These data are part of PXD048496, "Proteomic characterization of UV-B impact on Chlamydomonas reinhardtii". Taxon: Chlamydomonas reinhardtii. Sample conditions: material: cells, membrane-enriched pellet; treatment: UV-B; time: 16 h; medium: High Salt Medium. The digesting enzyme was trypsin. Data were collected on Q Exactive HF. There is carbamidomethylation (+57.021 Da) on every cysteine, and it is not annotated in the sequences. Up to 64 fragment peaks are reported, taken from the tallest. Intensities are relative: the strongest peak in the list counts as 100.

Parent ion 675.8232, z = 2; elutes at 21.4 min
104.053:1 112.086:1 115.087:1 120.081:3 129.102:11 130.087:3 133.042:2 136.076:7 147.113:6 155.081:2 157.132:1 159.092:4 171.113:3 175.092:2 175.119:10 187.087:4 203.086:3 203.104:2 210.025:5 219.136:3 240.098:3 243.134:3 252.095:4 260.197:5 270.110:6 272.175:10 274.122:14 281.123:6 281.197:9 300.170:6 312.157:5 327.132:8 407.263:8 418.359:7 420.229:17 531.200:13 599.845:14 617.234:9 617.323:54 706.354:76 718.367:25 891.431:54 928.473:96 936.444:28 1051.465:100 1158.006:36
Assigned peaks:
- y1, 147.113
- y2, 260.197
- y3, 420.229
- y6, 706.354
- y8, 936.444
- y9, 1051.465
- b2, 300.170
- y1-18, 129.102
- y1-17, 130.087
- a2, 272.175
- imm C(cam), 133.042
- imm W, 159.092
Match: LWDTETGQCIK
Conf.: confident, 99%
Mods: only the fixed ones
Chemical formula: C58H91N15O20S
Calculated mass: 1349.6286 Da
Share of listed intensity explained: 39%
Cleavages seen: 6 of 10
Protein: Pre-mRNA-processing factor 17 (CHLRE_04g226450v5, A0A2K3DUN6)
Protein's organism: Chlamydomonas reinhardtii
Residues the ladder does not order: L1-W2, T4-E5, T6-Q8